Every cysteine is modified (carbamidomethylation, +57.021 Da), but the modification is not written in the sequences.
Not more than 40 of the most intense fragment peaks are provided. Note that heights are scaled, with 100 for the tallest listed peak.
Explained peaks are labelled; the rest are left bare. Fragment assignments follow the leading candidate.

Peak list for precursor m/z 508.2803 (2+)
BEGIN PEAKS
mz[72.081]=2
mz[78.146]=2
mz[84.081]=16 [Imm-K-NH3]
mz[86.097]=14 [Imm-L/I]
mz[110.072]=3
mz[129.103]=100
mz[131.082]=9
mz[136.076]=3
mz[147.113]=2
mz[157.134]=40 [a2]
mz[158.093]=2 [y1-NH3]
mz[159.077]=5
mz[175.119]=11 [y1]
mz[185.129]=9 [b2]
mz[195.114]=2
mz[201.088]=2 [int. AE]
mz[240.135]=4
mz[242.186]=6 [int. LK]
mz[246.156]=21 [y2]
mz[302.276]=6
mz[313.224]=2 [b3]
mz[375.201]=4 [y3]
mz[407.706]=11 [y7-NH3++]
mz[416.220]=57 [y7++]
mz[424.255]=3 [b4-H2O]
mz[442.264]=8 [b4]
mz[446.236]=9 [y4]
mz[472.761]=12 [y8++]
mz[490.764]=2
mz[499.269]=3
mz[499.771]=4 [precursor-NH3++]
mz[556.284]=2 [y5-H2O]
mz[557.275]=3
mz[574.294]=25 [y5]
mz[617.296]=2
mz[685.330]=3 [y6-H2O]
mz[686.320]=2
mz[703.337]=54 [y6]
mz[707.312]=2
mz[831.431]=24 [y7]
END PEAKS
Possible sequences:
#1 ALKEQAEAR (prob. 0.99)
Elemental formula: C42H74N14O15 | Precursor mass error: +0.2 ppm | Backbone bonds with an ion: 8 of 8 | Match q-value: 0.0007 | Source protein: Ribosomal protein L19 (Esi_0024_0173, D8LJA8) | Location: 154-162 | Taxon: Ectocarpus siliculosus | Observed mass: 1014.546 Da | Stretches of unproven order: none

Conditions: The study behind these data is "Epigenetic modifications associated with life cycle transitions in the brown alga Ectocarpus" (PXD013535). The sample comes from Ectocarpus siliculosus. Sample details: strain: Ec32; material: histones from isolated nuclei; extract: acid-extracted histones, SDS-PAGE gel band, protease digest. Enzyme used for proteolysis: trypsin. MS instrument: Q Exactive HF-X | fragmentation: HCD.